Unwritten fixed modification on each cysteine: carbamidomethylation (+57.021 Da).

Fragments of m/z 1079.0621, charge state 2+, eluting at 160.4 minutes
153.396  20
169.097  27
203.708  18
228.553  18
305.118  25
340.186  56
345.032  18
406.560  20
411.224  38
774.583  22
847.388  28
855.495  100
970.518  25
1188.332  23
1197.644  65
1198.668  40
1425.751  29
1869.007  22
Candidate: APLESYADIGGLDPQIQEIK
Confidence: high
Mods: none | Formula: C96H153N23O33 | Calculated mass: 2156.1001 Da | Precursor mass error: +4.4 ppm | Bonds covered: 7 of 19 | Measured neutral mass: 2156.110 Da
Peak labels: 855.495 y7; 970.518 y8; 1197.644 y11; 1425.751 y13; 169.097 b2; 411.224 b4; 847.388 b8; 340.186 int. PLE

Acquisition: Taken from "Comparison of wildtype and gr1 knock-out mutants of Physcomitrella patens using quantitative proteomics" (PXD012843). Sample: Physcomitrium patens. The study asks how loss of the plastid/mitochondrial glutathione reductase GR1 affects the moss proteome and redox balance. Wild-type background (redox sensor line) and gr1 knockout protonema were metabolically labelled with 15N and mixed, under low light or after 1 h of high light, with one label swap per light condition. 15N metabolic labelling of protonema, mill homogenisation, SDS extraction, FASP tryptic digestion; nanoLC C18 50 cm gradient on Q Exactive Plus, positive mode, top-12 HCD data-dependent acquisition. Conditions of this sample: material: protonema; treatment: high light; time: 1 h; mixed genotypes: wild type background (plastid roGFP2 sensor line) and gr1 knockout. Proteins were cut into peptides with trypsin. Fragmentation used: HCD.